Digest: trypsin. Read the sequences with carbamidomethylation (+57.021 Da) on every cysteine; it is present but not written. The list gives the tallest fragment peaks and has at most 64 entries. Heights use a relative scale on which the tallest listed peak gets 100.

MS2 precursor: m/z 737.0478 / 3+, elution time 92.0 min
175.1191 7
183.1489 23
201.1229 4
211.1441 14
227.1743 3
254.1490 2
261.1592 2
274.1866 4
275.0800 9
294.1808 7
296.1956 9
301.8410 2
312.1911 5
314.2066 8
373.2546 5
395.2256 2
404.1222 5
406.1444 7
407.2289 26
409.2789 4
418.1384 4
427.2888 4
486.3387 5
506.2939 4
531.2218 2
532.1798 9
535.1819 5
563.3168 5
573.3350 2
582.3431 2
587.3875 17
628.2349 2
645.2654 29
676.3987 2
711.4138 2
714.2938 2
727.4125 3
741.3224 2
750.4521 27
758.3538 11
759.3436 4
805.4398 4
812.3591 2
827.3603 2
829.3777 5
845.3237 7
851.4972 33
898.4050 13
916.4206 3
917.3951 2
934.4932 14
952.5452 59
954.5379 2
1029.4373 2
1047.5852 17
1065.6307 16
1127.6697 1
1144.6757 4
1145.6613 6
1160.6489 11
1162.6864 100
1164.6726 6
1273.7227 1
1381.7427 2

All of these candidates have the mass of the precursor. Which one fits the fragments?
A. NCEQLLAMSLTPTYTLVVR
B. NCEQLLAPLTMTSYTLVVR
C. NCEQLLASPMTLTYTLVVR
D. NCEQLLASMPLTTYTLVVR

Candidate D: NCEQLLASMPLTTYTLVVR.

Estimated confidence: high
Annotation:
175.1191: y1
183.1489: internal-PL-CO
211.1441: internal-PL
227.1743: internal-LL
274.1866: y2
275.0800: b2
294.1808: internal-PLT-H2O
296.1956: internal-TLV-H2O
312.1911: internal-PLT
314.2066: internal-TLV
373.2546: y3
404.1222: b3
418.1384: internal-CEQ
486.3387: y4
531.2218: internal-CEQL
532.1798: b4
573.3350: y10-NH3^2
587.3875: y5
628.2349: b5-NH3
645.2654: b5
741.3224: b6-NH3
750.4521: y6
758.3538: b6
812.3591: b7-NH3
829.3777: b7
851.4972: y7
898.4050: b8-H2O
916.4206: b8
952.5452: y8
1029.4373: b9-H2O
1065.6307: y9
1144.6757: y10-H2O
1145.6613: y10-NH3
1162.6864: y10